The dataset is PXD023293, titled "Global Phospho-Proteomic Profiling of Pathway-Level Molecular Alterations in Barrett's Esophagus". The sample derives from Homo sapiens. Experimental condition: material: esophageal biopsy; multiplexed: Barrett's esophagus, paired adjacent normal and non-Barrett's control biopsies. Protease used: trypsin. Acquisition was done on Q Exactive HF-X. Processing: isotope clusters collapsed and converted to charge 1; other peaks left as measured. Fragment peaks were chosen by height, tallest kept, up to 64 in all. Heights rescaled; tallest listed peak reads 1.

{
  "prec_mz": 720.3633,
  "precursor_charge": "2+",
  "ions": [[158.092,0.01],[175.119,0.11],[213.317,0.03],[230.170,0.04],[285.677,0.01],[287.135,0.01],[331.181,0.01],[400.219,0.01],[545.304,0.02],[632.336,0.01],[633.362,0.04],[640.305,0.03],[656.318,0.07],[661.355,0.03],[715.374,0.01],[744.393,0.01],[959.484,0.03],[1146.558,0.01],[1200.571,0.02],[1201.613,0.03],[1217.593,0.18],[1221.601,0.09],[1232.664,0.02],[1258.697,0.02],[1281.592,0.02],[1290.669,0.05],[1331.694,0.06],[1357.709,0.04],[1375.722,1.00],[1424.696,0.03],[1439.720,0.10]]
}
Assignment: [+42.0106]-TC[+57.0215]K[+229.1629]M[+15.9949]SQLER, 90%
PTMs: acetylation on the N-terminus, carbamidomethylation on C2, a TMT 6/10/11-plex tag on K3 and oxidation on M4
Theoretical neutral mass: 1438.7111 Da
Intensity explained: 23%
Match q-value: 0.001
Assigned peaks: 175.119 [y1], 1439.720 [precursor], 230.170 [tag ion], 633.362 [a3], 959.484 [b6-CH4SO], 1201.613 [b8-CH4SO], 661.355 [b3], 1232.664 [y8-CH4SO], 545.304 [y4], 632.336 [y5], 744.393 [b4-CH4SO], 287.135 [y2-NH3], 158.092 [y1-NH3], 715.374 [y6-CH4SO], 400.219 [y3-NH3]